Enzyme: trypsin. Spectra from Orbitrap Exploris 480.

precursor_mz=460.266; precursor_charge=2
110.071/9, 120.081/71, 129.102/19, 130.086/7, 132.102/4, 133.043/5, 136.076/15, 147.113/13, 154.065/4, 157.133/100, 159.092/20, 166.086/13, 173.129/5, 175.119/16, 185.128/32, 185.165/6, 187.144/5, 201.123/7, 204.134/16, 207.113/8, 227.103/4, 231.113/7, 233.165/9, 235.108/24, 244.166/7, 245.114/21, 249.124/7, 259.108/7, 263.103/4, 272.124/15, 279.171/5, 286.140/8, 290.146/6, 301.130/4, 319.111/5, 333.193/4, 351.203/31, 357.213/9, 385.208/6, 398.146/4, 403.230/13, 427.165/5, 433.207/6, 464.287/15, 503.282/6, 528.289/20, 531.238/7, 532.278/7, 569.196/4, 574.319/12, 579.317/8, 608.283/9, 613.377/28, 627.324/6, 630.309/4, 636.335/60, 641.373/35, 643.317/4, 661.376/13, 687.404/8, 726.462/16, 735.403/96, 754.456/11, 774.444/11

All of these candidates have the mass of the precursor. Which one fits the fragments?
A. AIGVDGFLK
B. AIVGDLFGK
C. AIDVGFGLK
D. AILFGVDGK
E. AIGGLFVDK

(B)
Tally of matched b and y ions: 5 for A, 8 for B, 4 for C, 4 for D and 3 for E.

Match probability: 99%
Explained peaks: 157.133 = a_2, 735.403 = y_7, 120.081 = Imm-F, 636.335 = y_6, 185.128 = b_2, 351.203 = y_3, 129.102 = y_1-H2O, 204.134 = y_2, 272.124 = int VGD, 464.287 = y_4, 147.113 = y_1, 286.140 = int GDL, 579.317 = y_5, 130.086 = y_1-NH3, 385.208 = int IVGD, 433.207 = int GDLF, 333.193 = y_3-H2O